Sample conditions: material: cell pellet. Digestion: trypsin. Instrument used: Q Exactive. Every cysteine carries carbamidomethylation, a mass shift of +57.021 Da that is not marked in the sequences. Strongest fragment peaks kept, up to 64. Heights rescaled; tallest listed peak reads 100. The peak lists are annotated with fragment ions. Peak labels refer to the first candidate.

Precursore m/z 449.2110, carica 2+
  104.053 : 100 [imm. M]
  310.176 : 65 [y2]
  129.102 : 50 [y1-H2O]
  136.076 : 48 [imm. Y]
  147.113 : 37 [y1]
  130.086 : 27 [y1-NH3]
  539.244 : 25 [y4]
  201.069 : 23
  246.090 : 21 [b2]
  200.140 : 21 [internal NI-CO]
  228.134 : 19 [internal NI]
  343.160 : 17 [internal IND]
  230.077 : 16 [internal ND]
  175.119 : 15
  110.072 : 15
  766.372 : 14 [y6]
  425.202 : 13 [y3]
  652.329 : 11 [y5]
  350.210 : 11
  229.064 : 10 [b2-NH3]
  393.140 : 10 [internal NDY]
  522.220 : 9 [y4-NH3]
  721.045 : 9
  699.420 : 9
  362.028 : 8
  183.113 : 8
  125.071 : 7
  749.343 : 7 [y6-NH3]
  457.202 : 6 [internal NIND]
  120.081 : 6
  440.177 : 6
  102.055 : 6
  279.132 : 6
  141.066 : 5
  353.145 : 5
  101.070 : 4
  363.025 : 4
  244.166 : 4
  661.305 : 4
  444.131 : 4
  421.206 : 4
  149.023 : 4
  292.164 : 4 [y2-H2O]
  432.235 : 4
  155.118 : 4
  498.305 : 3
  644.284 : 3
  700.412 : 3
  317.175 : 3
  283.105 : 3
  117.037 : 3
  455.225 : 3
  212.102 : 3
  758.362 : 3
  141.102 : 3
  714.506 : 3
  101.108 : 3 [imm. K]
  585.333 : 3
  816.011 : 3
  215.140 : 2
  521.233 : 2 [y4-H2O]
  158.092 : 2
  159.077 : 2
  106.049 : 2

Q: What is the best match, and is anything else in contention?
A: MNINDYK
Probability correct: 99%
Likely also present: KGTANIPNDAWR/3 at m/z 448.23, with 175.119 y1, 432.235 y3, 585.333 b6, 661.305 y5, 758.362 y6